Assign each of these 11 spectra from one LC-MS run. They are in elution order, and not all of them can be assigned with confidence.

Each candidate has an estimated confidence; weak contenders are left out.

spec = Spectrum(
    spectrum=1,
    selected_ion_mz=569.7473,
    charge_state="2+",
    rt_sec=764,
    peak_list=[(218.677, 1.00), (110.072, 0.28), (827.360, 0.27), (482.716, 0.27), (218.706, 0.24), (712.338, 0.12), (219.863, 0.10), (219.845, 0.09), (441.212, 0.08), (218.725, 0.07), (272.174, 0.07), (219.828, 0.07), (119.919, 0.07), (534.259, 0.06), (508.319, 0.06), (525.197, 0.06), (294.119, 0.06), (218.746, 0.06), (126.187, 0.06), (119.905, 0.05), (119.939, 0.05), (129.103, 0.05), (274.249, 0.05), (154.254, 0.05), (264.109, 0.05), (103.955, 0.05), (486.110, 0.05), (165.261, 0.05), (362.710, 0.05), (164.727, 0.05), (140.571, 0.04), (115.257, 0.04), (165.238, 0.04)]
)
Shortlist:
- SSHDSESHPR, probability 0.90
Calculated monoisotopic mass: 1137.4799 Da; Share of listed intensity explained: 28%; Backbone bonds with an ion: 4 of 9; Organism: Drosophila melanogaster; Order taken from the database: S5-H8, P9-R10
Identified fragments: 272.174 (y2), 712.338 (y6), 827.360 (y7), 482.716 (y8²⁺), 294.119 (b3-H2O), 110.072 (imm H)

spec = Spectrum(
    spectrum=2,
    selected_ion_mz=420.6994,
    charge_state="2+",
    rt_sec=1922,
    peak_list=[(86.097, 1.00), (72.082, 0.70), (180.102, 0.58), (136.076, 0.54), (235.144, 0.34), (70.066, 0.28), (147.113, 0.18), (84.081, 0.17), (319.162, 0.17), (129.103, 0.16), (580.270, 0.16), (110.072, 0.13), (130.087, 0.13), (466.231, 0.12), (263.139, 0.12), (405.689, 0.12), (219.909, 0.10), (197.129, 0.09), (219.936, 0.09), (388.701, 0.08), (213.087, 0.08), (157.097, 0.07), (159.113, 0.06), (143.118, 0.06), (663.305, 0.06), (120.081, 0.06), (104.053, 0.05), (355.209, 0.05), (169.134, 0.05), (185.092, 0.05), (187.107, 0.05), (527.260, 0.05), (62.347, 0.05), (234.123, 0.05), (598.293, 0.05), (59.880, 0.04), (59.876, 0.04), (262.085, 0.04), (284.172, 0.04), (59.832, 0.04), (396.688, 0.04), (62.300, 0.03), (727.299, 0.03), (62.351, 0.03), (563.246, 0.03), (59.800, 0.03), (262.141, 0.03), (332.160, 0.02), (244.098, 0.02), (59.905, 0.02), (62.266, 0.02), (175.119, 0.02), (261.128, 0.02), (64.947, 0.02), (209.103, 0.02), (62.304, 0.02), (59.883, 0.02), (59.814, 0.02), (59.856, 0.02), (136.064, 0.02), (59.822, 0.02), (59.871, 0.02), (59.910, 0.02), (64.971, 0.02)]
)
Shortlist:
- LM(ox)AM(ox)QSK, probability 0.90
Calculated monoisotopic mass: 839.3881 Da; Share of listed intensity explained: 32%; Backbone bonds with an ion: 4 of 6; Organism: Drosophila melanogaster; Order taken from the database: M4-S6
Identified fragments: 147.113 (y1), 580.270 (y5), 727.299 (y6), 261.128 (b2), 332.160 (b3), 129.103 (y1-H2O), 130.087 (y1-NH3), 563.246 (y5-NH3), 663.305 (y6-CH4SO), 197.129 (b2-CH4SO), 388.701 (precursor-CH4SO²⁺), 84.081 (imm K-NH3), 86.097 (imm L/I), 104.053 (imm M)

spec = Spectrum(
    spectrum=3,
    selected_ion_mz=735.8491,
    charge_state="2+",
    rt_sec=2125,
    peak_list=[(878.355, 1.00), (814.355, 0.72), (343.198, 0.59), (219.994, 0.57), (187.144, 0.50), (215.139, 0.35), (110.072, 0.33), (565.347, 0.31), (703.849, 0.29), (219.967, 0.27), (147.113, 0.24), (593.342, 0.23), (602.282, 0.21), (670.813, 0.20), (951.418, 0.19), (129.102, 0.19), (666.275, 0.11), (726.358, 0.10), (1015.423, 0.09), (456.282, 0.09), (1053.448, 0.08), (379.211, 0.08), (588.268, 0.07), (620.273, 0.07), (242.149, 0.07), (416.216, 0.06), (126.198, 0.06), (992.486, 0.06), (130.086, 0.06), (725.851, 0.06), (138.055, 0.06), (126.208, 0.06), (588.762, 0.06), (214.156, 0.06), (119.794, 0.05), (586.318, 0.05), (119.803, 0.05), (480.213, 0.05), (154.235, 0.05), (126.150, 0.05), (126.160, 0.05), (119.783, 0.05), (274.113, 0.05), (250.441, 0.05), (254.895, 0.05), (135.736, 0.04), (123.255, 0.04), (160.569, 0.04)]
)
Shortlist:
- TIQLHPDGEM(ox)GEK, probability 0.99
Calculated monoisotopic mass: 1469.6820 Da; Share of listed intensity explained: 72%; Backbone bonds with an ion: 7 of 12; Order taken from the database: T1-I2, P6-D7, G8-E9, M10-E12
Identified fragments: 147.113 (y1), 480.213 (y4), 666.275 (y6), 878.355 (y8), 1015.423 (y9), 215.139 (b2), 343.198 (b3), 456.282 (b4), 593.342 (b5), 129.102 (y1-H2O), 130.086 (y1-NH3), 416.216 (y4-CH4SO), 602.282 (y6-CH4SO), 814.355 (y8-CH4SO), 951.418 (y9-CH4SO), 620.273 (y11-NH3²⁺), 187.144 (a2), 565.347 (a5), 703.849 (precursor-CH4SO²⁺), 214.156 (int IQ-CO), 242.149 (int IQ), 379.211 (int QLH), 110.072 (imm H)

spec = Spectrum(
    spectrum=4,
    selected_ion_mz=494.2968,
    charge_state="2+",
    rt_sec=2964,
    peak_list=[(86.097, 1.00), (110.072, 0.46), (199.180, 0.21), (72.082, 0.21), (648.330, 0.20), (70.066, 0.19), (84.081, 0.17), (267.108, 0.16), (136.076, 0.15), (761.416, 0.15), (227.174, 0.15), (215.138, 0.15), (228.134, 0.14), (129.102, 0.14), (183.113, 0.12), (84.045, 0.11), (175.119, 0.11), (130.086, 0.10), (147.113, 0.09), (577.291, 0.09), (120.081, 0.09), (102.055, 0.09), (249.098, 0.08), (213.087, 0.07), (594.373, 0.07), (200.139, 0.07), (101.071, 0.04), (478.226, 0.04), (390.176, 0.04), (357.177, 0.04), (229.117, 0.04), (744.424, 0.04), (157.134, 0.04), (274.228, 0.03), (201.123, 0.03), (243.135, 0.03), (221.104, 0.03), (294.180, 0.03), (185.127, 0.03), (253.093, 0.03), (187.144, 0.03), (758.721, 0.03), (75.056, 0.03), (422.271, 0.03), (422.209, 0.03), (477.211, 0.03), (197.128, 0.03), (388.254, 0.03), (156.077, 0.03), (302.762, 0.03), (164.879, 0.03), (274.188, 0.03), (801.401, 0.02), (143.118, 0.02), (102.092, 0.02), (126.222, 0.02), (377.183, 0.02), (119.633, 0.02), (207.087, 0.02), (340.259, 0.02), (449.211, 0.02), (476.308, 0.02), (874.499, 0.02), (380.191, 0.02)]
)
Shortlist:
- LLIAVTSDR, probability 0.99
Calculated monoisotopic mass: 986.5760 Da; Share of listed intensity explained: 39%; Backbone bonds with an ion: 6 of 8; Organism: Drosophila melanogaster; Order taken from the database: T6-D8
Identified fragments: 175.119 (y1), 478.226 (y4), 577.291 (y5), 648.330 (y6), 761.416 (y7), 874.499 (y8), 227.174 (b2), 340.259 (b3), 199.180 (a2), 72.082 (imm V), 86.097 (imm L/I)

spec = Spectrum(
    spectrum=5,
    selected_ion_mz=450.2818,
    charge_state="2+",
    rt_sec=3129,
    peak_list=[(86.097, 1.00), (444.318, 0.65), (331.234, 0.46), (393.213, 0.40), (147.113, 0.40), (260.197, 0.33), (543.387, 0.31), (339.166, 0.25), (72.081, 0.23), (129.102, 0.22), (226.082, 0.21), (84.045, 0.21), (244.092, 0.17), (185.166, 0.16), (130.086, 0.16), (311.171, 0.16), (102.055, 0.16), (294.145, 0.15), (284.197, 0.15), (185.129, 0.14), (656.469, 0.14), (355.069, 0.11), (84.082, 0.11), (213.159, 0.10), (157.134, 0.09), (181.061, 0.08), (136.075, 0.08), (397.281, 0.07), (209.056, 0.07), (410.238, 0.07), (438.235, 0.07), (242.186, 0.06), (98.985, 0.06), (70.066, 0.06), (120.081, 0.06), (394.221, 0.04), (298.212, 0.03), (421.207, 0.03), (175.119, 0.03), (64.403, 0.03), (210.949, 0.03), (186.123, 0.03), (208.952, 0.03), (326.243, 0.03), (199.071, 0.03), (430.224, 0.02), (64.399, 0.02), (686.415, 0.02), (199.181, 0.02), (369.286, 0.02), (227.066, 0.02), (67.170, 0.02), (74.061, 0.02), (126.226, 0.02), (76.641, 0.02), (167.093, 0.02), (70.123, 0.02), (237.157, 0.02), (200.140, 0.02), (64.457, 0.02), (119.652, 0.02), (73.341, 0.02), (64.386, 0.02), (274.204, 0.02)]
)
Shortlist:
- ENLVIALK, probability 0.99
Calculated monoisotopic mass: 898.5488 Da; Share of listed intensity explained: 75%; Backbone bonds with an ion: 6 of 7; Organism: Drosophila melanogaster; Order taken from the database: E1-N2
Identified fragments: 147.113 (y1), 260.197 (y2), 331.234 (y3), 444.318 (y4), 543.387 (y5), 656.469 (y6), 244.092 (b2), 129.102 (y1-H2O), 130.086 (y1-NH3), 242.186 (y2-H2O), 226.082 (b2-H2O), 227.066 (b2-NH3), 339.166 (b3-H2O), 438.235 (b4-H2O), 102.055 (a1), 157.134 (int IA-CO), 185.129 (int IA), 185.166 (int LV-CO), 213.159 (int LV), 284.197 (int VIA), 298.212 (int IAL), 326.243 (int LVI), 397.281 (int LVIA), 72.081 (imm V), 84.045 (imm E-H2O), 84.082 (imm K-NH3), 86.097 (imm L/I)

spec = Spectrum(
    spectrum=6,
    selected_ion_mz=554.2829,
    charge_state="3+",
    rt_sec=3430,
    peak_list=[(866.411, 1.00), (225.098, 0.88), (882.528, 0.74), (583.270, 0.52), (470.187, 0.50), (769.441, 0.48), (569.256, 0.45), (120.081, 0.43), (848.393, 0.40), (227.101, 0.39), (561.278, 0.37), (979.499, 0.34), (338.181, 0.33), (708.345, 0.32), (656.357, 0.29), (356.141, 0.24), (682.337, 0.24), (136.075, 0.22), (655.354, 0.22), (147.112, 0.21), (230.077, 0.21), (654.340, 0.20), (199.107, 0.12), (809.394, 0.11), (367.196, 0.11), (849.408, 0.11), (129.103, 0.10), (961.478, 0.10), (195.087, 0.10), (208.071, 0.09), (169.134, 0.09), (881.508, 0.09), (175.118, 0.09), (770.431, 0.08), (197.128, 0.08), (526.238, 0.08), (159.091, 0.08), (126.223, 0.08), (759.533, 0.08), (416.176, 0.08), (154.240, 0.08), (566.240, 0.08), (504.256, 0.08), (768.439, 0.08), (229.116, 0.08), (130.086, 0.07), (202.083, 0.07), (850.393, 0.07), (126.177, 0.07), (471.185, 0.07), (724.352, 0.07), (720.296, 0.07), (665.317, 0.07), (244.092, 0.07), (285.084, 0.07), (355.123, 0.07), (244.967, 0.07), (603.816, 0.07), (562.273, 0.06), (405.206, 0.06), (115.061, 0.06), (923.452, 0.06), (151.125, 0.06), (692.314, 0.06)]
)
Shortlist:
- VPEENILGTFGHGYK, probability 0.99
Calculated monoisotopic mass: 1659.8257 Da; Share of listed intensity explained: 47%; Backbone bonds with an ion: 11 of 14; Order taken from the database: V1-P2, G13-Y14
Identified fragments: 147.112 (y1), 367.196 (y3), 504.256 (y4), 561.278 (y5), 708.345 (y6), 809.394 (y7), 866.411 (y8), 979.499 (y9), 603.816 (y11²⁺), 197.128 (b2), 569.256 (b5), 682.337 (b6), 129.103 (y1-H2O), 130.086 (y1-NH3), 961.478 (y9-H2O), 724.352 (y13-NH3²⁺), 665.317 (b6-NH3), 169.134 (a2), 654.340 (a6), 470.187 (int PEEN), 583.270 (int PEENI), 120.081 (imm F), 136.075 (imm Y)

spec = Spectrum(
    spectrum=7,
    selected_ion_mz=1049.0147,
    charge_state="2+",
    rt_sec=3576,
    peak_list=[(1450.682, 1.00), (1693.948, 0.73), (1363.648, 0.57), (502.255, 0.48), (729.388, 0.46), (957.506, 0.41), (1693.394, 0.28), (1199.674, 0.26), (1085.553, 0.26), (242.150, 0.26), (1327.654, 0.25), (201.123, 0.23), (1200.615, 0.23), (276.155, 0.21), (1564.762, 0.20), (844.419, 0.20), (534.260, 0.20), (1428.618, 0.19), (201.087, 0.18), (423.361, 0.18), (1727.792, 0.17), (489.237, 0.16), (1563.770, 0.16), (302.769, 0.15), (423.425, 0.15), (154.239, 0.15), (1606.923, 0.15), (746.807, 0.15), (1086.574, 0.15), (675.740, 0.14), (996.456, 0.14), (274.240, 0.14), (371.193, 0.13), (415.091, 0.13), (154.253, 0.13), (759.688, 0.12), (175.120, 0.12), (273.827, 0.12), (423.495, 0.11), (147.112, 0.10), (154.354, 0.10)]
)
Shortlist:
- GLAEYLSYDQIDRAPEEK, probability 0.99
Calculated monoisotopic mass: 2096.0062 Da; Share of listed intensity explained: 52%; Backbone bonds with an ion: 12 of 17; Organism: Drosophila melanogaster; Order taken from the database: G1-A3, Y8-D9, R13-A14, P15-E16
Identified fragments: 147.112 (y1), 276.155 (y2), 502.255 (y4), 729.388 (y6), 844.419 (y7), 957.506 (y8), 1085.553 (y9), 1363.648 (y11), 1450.682 (y12), 1563.770 (y13), 242.150 (b3), 371.193 (b4), 534.260 (b5), 201.087 (int AE), 201.123 (int LS), 1564.762 (y13 iso1)

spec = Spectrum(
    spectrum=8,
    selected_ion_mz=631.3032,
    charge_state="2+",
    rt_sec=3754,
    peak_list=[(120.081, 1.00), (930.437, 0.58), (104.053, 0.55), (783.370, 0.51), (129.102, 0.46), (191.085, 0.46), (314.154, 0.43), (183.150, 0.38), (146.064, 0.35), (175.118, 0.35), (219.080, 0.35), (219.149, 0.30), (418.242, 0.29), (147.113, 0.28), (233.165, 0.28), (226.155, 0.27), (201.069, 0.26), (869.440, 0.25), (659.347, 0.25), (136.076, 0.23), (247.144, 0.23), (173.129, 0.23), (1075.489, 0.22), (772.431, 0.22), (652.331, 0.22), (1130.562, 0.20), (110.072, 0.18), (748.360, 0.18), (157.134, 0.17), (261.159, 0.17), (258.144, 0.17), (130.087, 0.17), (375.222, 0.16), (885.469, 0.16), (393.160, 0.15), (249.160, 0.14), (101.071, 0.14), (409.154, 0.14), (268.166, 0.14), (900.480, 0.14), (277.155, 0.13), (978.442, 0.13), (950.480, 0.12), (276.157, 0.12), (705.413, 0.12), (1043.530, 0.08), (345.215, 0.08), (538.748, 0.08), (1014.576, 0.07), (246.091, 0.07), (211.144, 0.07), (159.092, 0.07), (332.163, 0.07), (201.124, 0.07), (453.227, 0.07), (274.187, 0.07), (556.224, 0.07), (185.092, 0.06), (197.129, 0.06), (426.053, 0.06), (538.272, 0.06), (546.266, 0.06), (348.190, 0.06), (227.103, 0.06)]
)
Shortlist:
- MSLFMNYVEK, probability 0.99
Calculated monoisotopic mass: 1260.5883 Da; Share of listed intensity explained: 57%; Backbone bonds with an ion: 8 of 9; Order taken from the database: N6-Y7
Identified fragments: 147.113 (y1), 276.157 (y2), 375.222 (y3), 652.331 (y5), 783.370 (y6), 930.437 (y7), 1043.530 (y8), 1130.562 (y9), 219.080 (b2), 332.163 (b3), 129.102 (y1-H2O), 130.087 (y1-NH3), 258.144 (y2-H2O), 201.069 (b2-H2O), 314.154 (b3-H2O), 191.085 (a2), 173.129 (int SL-CO), 201.124 (int SL), 233.165 (int LF-CO), 246.091 (int MN), 261.159 (int LF), 348.190 (int SLF), 393.160 (int FMN), 409.154 (int MNY), 556.224 (int FMNY), 104.053 (imm M), 120.081 (imm F), 136.076 (imm Y)

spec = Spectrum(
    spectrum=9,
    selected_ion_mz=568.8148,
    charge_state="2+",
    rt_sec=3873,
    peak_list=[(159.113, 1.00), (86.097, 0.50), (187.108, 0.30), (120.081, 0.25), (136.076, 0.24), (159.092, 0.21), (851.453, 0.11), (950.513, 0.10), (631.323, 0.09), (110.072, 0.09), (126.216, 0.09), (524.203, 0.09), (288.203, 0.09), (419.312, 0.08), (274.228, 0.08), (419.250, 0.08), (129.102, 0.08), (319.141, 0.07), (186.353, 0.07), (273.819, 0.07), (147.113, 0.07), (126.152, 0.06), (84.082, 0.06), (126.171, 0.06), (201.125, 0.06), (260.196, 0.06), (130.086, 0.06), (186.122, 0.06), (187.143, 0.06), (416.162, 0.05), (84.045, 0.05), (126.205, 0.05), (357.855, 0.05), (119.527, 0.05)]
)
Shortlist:
- SVVDTFDILK, probability 0.90
Calculated monoisotopic mass: 1135.6125 Da; Share of listed intensity explained: 58%; Backbone bonds with an ion: 4 of 9; Order taken from the database: S1-V2, D4-I8
Identified fragments: 147.113 (y1), 260.196 (y2), 851.453 (y7), 950.513 (y8), 187.108 (b2), 129.102 (y1-H2O), 130.086 (y1-NH3), 159.113 (a2), 84.082 (imm K-NH3), 86.097 (imm L/I), 120.081 (imm F)

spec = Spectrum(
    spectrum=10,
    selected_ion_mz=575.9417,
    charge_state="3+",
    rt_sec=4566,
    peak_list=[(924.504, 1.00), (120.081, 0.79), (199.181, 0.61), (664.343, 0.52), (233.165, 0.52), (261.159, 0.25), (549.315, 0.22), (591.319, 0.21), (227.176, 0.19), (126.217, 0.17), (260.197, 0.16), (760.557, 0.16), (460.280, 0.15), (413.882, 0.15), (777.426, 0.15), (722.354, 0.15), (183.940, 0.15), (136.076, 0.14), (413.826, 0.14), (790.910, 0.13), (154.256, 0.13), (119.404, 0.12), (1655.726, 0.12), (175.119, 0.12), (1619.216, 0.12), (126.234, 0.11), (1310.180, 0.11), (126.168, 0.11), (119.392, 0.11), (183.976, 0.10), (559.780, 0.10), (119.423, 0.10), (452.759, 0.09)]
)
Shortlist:
- FLVEEDAEAMMAELK, probability 0.90
Calculated monoisotopic mass: 1724.8001 Da; Share of listed intensity explained: 30%; Backbone bonds with an ion: 5 of 14; Organism: Drosophila melanogaster; Order taken from the database: F1-L2, V3-A9, A12-E13, L14-K15
Identified fragments: 260.197 (y2), 460.280 (y4), 591.319 (y5), 722.354 (y6), 261.159 (b2), 233.165 (a2), 120.081 (imm F)

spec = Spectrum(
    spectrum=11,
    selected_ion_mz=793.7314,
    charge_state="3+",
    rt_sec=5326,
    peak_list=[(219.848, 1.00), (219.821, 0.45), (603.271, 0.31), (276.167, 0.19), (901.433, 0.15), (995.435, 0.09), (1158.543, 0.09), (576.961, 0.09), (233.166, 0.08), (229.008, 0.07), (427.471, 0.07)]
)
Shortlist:
- LFETDIM(ox)ELLSGLGQLPDDTR, probability 0.60
Identified fragments: 276.167 (y2), 603.271 (y5), 901.433 (y8), 995.435 (b8), 233.166 (a2)

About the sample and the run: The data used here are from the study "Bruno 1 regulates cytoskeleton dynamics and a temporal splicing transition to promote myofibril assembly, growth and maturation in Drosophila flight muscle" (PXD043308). Organism of origin: Drosophila melanogaster. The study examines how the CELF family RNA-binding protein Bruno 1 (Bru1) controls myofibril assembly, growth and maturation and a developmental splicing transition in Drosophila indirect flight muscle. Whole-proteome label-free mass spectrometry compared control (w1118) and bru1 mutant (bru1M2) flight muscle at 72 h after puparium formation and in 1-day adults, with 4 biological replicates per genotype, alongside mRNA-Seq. Recorded for this sample: material: flight muscle. For digestion, trypsin was used. Mass spectrometer Q Exactive HF, fragmentation HCD.